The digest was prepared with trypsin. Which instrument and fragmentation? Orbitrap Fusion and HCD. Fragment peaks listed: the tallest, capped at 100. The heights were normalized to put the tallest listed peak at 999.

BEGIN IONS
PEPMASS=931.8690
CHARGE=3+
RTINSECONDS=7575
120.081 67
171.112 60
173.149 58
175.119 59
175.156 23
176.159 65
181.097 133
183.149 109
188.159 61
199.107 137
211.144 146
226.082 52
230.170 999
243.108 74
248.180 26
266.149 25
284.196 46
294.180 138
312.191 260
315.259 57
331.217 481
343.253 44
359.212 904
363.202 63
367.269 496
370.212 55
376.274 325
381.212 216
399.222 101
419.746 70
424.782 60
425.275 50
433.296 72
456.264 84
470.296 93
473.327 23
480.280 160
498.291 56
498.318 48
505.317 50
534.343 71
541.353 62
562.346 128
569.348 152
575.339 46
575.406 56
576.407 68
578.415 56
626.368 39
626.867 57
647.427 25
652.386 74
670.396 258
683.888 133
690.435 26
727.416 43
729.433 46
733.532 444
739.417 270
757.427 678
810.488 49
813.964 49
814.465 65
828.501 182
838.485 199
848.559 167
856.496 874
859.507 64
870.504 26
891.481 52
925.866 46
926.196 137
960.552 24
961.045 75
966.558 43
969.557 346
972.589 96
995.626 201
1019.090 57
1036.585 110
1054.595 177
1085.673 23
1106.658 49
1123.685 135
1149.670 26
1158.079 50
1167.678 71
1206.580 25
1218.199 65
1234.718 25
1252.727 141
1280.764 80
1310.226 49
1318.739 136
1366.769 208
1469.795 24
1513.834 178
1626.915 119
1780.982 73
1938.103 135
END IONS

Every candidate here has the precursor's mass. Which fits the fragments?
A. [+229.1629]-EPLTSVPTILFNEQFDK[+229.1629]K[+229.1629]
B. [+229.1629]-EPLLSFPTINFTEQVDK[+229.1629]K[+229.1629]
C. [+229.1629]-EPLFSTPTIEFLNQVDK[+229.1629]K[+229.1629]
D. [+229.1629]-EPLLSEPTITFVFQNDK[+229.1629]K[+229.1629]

[+229.1629]-EPLTSVPTILFNEQFDK[+229.1629]K[+229.1629], choice A. b and y ions with a match: 30 for A, 9 for B, 9 for C and 9 for D.

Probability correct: 99%
Fragment matches:
376.274,y1
733.532,y2
367.269,y2^2
848.559,y3
424.782,y3^2
995.626,y4
498.318,y4^2
1123.685,y5
562.346,y5^2
1252.727,y6
626.867,y6^2
1366.769,y7
683.888,y7^2
1513.834,y8
1626.915,y9
813.964,y9^2
870.504,y10^2
1938.103,y12
969.557,y12^2
1019.090,y13^2
1218.199,y17^2
359.212,b1
456.264,b2
569.348,b3
670.396,b4
757.427,b5
856.496,b6
1054.595,b8
1167.678,b9
1280.764,b10
1106.658,y5-NH3
1234.718,y6-H2O
960.552,y12-H2O^2
961.045,y12-NH3^2
652.386,b4-H2O
739.417,b5-H2O
838.485,b6-H2O
1036.585,b8-H2O
1149.670,b9-H2O
331.217,a1
541.353,a3
729.433,a5
828.501,a6
925.866,parent-H2O^3
926.196,parent-NH3^3
171.112,internal PT-CO
181.097,internal PT-H2O
183.149,internal PL-CO
199.107,internal PT
211.144,internal PL
294.180,internal PLT-H2O
312.191,internal PLT
399.222,internal PLTS
425.275,internal PTIL
498.291,internal PLTSV
120.081,imm(F)
230.170,whole tag
814.465,y9^2 iso1